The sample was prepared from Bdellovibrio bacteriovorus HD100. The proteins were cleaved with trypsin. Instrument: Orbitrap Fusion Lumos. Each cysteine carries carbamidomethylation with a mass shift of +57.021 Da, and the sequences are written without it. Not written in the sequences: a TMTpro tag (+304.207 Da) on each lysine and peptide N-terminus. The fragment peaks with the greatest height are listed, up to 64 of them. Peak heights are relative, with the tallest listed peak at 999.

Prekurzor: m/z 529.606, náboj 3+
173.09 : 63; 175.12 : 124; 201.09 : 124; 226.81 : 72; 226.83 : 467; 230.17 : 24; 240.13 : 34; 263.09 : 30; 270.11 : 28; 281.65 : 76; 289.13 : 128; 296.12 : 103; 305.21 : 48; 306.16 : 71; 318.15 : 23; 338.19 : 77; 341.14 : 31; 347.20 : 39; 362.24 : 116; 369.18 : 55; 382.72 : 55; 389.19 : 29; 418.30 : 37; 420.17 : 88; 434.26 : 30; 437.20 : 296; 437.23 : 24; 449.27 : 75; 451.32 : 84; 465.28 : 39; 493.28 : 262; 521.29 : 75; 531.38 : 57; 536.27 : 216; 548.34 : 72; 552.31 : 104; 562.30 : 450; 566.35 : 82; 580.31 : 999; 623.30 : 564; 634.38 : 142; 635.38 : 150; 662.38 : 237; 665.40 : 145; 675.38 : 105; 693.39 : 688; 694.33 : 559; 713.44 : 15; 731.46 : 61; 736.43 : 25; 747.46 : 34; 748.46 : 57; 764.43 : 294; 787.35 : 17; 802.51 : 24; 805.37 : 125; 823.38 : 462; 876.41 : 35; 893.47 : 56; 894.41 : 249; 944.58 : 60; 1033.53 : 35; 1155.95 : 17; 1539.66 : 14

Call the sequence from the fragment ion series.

Converting the precursor at m/z 529.606 (3+) to neutral mass gives 1585.796 Da.

y series, read from the C-terminus, starting from water plus a proton (19.018):
y1 175.12: +156.10 = R
y2 306.16: +131.04 = M
y3 437.20: +131.04 = M
y4 536.27: +99.07 = V
y5 623.30: +87.03 = S
y6 694.33: +71.03 = A
y7 823.38: +129.05 = E
y8 894.41: +71.03 = A
Taking the last y ion from MH+ leaves 692.39 = a gap, not read here

With a proton (1.007) as the starting point, the b ladder from the N-terminus reads:
b1 362.24: +361.23 = G with the terminal +304.21
b2 493.28: +131.04 = M
b3 580.31: +87.03 = S
b4 693.39: +113.08 = L/I
b5 764.43: +71.04 = A
b6 893.47: +129.04 = E

matched_peptide = GMSLAEASVMMR; calculated_mass = 1585.795 Da. The mass differences alone cannot distinguish L from I.

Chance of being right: 99%
Fragment ions: 173.09 (int AE-CO), 175.12 (y(1)), 201.09 (int AE), 263.09 (int MM), 289.13 (y(2)-NH3), 305.21 (whole tag), 306.16 (y(2)), 318.15 (int SVM), 362.24 (b(1)), 389.19 (int ASVM), 420.17 (y(3)-NH3), 437.20 (y(3)), 465.28 (a(2)), 493.28 (b(2)), 536.27 (y(4)), 552.31 (a(3)), 562.30 (b(3)-H2O), 580.31 (b(3)), 623.30 (y(5)), 665.40 (a(4)), 675.38 (b(4)-H2O), 693.39 (b(4)), 694.33 (y(6)), 736.43 (a(5)), 764.43 (b(5)), 805.37 (y(7)-H2O), 823.38 (y(7)), 876.41 (y(8)-H2O), 893.47 (b(6)), 894.41 (y(8)), 1033.53 (b(8)-H2O)